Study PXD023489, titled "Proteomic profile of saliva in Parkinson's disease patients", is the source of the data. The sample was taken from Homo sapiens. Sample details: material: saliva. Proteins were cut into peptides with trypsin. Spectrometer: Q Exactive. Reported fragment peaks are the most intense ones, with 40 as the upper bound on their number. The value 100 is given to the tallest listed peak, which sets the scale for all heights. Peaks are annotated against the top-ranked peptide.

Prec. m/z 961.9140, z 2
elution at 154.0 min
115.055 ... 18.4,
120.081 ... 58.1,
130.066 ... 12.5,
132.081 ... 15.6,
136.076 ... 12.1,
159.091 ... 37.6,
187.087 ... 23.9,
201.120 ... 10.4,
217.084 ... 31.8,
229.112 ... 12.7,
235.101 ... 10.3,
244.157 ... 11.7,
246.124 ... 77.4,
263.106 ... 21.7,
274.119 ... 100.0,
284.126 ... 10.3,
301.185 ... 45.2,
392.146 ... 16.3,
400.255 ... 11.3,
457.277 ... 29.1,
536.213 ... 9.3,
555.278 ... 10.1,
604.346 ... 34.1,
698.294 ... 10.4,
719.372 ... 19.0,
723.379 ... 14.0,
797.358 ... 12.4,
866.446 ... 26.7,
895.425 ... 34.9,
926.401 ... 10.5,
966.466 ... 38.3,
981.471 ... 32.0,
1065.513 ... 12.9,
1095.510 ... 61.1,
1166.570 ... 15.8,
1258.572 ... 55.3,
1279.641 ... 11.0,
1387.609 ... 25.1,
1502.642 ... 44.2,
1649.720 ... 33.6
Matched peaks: y3 +GPK 301.185, y4 +V 400.255, y5 +G 457.277, y6 +F 604.346, y7 +D 719.372, y8 +F 866.446, y9 +D 981.471, y10 +N 1095.510, y11 +Y 1258.572, y12 +E 1387.609, y13 +D 1502.642, y14 +F 1649.720, b2 +SW 274.119, b4 +FD 536.213, a2 246.124, internal FDE 392.146, imm(F) 120.081, imm(Y) 136.076, imm(W) 159.091
Suggested sequence: SWFDEYNDFDFGVGPK
Probability correct: 99%
Modified residues: none | Formula: C91H115N19O28 | Theoretical neutral mass: 1921.8159 Da | Precursor mass error: -1.3 ppm | Bonds covered: 12 of 15 | Taxon: Homo sapiens | Measured neutral mass: 1921.813 Da | Cleavage: one end was not made by the enzyme